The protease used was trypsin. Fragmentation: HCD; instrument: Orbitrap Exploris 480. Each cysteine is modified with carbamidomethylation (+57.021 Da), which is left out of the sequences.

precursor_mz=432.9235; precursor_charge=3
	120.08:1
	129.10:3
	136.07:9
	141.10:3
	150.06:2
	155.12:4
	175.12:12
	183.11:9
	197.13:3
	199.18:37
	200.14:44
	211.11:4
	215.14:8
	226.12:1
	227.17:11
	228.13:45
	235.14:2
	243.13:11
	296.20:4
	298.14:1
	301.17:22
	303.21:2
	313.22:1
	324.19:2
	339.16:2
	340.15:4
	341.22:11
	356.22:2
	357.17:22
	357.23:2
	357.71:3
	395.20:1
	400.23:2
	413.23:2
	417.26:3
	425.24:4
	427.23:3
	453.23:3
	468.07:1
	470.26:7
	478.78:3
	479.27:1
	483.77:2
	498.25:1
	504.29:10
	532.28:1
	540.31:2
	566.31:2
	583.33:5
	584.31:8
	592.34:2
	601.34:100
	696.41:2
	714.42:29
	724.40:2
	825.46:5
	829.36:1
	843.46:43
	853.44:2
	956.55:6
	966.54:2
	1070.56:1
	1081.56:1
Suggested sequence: ILNIEIPSNKR (confidence 99%)
Elemental formula: C57H101N17O17
Theoretical neutral mass: 1295.7561 Da
Share of listed intensity explained: 85%
Backbone bonds with an ion: 10 of 10
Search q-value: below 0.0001
Measured neutral mass: 1295.749 Da
Peak annotations: 175.12 = y1 | 199.18 = a2 | 200.14 = int(LN-CO) | 215.14 = int(IE-CO) | 227.17 = b2 | 228.13 = int(LN) | 243.13 = int(IE) | 301.17 = y5++ | 303.21 = y2 | 313.22 = a3 | 324.19 = b3-NH3 | 339.16 = int(NIE-H2O) | 341.22 = b3 | 356.22 = int(IEI) | 357.17 = int(NIE) | 357.71 = y6++ | 400.23 = y3-NH3 | 413.23 = y7-H2O++ | 417.26 = y3 | 427.23 = int(PSNK) | 470.26 = int(LNIE) | 478.78 = y8++ | 504.29 = y4 | 583.33 = y5-H2O | 584.31 = y5-NH3 | 592.34 = y10++ | 601.34 = y5 | 696.41 = y6-H2O | 714.42 = y6 | 825.46 = y7-H2O | 843.46 = y7 | 956.55 = y8